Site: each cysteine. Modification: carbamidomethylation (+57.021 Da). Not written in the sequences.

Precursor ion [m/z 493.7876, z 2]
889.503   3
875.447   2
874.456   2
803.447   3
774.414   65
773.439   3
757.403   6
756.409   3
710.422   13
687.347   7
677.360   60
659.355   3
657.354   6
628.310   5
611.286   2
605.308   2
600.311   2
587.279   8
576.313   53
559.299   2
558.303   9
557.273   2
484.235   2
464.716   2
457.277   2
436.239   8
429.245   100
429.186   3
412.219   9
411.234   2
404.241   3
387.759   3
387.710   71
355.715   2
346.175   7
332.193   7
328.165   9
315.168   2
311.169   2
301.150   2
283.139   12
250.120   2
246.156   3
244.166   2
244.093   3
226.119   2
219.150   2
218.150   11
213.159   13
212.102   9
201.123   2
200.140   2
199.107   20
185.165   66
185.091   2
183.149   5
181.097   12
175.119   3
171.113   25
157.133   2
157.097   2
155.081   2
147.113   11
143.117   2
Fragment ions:
| m/z | ion |
|---|---|
| 147.113 | y1 |
| 171.113 | internal PT-28 |
| 181.097 | internal PT-18 |
| 185.165 | a2 |
| 199.107 | internal PT |
| 200.140 | y2-18 |
| 201.123 | y2-17 |
| 212.102 | internal PN |
| 213.159 | b2 |
| 218.150 | y2 |
| 283.139 | internal PNA |
| 315.168 | y3-17 |
| 328.165 | internal PTF-18 |
| 332.193 | y3 |
| 346.175 | internal PTF |
| 387.710 | y7(2+) |
| 411.234 | y4-18 |
| 412.219 | y4-17 |
| 429.245 | y4 |
| 557.273 | internal PTFPN |
| 576.313 | y5 |
| 628.310 | internal PTFPNA |
| 659.355 | y6-18 |
| 677.360 | y6 |
| 756.409 | y7-18 |
| 774.414 | y7 |
Proposed peptide: LVPTFPNAK, probability 99%
Chemical formula: C47H75N11O12
Calculated mass: 985.5597 Da
Share of listed intensity explained: 82%
Backbone bonds with an ion: 7 of 8
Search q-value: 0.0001
From protein: MBL fold metallo-hydrolase (B9G79_04775, A0A1Z3N653)
Taxon: Bdellovibrio bacteriovorus
Residues the ladder does not order: L1-V2

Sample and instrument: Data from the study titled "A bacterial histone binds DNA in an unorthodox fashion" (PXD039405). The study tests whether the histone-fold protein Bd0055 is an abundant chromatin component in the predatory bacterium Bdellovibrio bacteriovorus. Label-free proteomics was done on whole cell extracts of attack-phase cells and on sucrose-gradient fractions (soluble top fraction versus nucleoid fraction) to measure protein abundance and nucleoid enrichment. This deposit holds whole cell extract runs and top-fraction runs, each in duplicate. Proteins were cut into peptides with trypsin. The technique used to fragment the peptides was HCD.